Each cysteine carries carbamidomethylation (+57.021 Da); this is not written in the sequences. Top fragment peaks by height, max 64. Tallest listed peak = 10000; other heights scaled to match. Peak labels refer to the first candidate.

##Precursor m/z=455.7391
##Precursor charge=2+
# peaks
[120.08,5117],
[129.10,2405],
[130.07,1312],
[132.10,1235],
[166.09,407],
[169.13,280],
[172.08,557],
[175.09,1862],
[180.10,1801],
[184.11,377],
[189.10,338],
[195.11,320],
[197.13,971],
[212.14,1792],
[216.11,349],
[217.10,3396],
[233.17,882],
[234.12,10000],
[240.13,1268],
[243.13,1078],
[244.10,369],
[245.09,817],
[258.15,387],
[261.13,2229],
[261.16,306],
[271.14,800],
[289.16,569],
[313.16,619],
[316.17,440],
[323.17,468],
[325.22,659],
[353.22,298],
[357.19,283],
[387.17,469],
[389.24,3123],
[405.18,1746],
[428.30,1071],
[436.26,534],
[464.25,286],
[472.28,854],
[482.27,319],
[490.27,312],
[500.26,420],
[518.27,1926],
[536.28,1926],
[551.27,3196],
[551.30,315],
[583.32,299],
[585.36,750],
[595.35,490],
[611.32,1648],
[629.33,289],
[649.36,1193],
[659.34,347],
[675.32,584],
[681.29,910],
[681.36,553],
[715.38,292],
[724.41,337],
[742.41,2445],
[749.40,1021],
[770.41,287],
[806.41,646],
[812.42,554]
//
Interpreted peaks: 132.10 [y1 +L] | 389.24 [y3 +KE] | 536.28 [y4 +M(ox)] | 649.36 [y5 +L] | 243.13 [y2-H2O] | 472.28 [y4-CH4SO] | 518.27 [y4-H2O] | 585.36 [y5-CH4SO] | 245.09 [b2-NH3] | 357.19 [b3-H2O] | 715.38 [b6-CH4SO] | 234.12 [a2] | 387.17 [int(M(ox)KE-H2O)] | 405.18 [int(M(ox)KE)] | 120.08 [immonium F]
Possible sequences:
#1 NFLM(ox)KEL | 0.99
Modifications: oxidation on M4
Theoretical neutral mass: 909.4630 Da
Precursor mass error: +0.7 ppm
Protein: Small ribosomal subunit protein uS3 (rps-3, P48152)
Position in protein: 25-31
Peptide ends: one end was not made by the enzyme
Residues the ladder does not order: N1-F2, K5-E6

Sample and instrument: Species of origin: Caenorhabditis elegans. Experimental condition: strain: syp-4::ha(ie29); gfp::cosa-1(meIs8); genotype: HA-tagged SYP-4, GFP-tagged COSA-1; material: meiotic nuclei from germline; time: young adult (48 hours after L1); medium: peptone-enriched nematode growth medium with E. coli OP50; treatment: bait: anti-HA antibody (SYP-4::HA); extract: anti-HA immunoprecipitation, in-gel digestion. Proteolytic enzyme: chymotrypsin.